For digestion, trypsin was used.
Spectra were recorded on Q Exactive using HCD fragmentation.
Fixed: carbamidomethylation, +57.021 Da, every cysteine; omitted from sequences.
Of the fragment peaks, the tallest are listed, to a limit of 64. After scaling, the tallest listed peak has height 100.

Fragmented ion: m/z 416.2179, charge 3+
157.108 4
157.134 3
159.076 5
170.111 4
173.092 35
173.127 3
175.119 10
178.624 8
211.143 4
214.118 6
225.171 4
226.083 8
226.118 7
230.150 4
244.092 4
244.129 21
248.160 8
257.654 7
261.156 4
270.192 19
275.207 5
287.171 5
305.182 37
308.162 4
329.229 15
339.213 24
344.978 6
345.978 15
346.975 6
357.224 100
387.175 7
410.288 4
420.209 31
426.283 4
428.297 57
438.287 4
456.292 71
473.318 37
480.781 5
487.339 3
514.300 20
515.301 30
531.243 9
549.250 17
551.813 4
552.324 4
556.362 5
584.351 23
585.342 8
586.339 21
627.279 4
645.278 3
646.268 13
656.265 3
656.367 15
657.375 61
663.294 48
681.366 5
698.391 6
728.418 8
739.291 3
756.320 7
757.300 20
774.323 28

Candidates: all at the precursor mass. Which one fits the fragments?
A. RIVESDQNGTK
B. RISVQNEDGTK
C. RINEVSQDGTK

B; RISVQNEDGTK. b and y ions that find a matching peak: 4 for A, 10 for B and 4 for C.

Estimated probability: 99%
Fragment matches: {"int GT": 159.076, "b3-H2O++": 170.111, "int NE-H2O": 226.083, "y2-H2O": 230.150, "int NE": 244.092, "y2": 248.160, "b2": 270.192, "y3-H2O": 287.171, "y3": 305.182, "a3": 329.229, "b3-H2O": 339.213, "b3": 357.224, "y7-H2O++": 387.175, "y4": 420.209, "a4": 428.297, "b4": 456.292, "y5-H2O": 531.243, "y5": 549.250, "b5": 584.351, "y6-H2O": 645.278, "y6-NH3": 646.268, "y6": 663.294, "b6-NH3": 681.366, "b6": 698.391, "y7-NH3": 774.323}